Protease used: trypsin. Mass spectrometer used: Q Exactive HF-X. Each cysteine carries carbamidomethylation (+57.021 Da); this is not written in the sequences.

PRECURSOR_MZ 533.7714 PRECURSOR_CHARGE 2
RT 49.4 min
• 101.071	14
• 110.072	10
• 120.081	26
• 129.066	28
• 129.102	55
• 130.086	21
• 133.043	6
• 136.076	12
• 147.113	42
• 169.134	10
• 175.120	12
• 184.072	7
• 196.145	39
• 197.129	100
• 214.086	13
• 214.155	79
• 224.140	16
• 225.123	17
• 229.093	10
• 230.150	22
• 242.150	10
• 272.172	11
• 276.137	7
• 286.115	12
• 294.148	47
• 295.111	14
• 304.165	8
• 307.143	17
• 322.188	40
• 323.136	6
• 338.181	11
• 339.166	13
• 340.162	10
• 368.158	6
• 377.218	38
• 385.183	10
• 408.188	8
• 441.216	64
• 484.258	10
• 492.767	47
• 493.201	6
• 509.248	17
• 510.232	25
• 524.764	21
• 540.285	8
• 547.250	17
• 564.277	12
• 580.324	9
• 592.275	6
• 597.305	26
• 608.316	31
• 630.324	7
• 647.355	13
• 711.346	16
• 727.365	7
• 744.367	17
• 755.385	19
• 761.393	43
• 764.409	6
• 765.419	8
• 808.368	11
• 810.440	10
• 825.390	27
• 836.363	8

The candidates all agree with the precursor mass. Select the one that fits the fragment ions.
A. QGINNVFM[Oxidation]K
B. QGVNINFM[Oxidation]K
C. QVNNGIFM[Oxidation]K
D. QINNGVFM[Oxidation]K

D

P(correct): 99%
Explained peaks: a1 101.071, imm. F 120.081, y1-H2O 129.102, y1-NH3 130.086, y1 147.113, a2 214.155, b2-H2O 224.140, b2-NH3 225.123, NN internal 229.093, y2-CH4SO 230.150, b2 242.150, y2-H2O 276.137, NNG internal 286.115, y2 294.148, FM[Oxidation] internal 295.111, GVF internal 304.165, b3-H2O 338.181, b3-NH3 339.166, y3-CH4SO 377.218, NNGV internal 385.183, y3 441.216, b5-H2O 509.248, b5-NH3 510.232, p-H2O 2+ 524.764, y4 540.285, y5 597.305, b6-H2O 608.316, y6-CH4SO 647.355, y6 711.346, b7-H2O 755.385, y7-CH4SO 761.393, y7-NH3 808.368, y7 825.390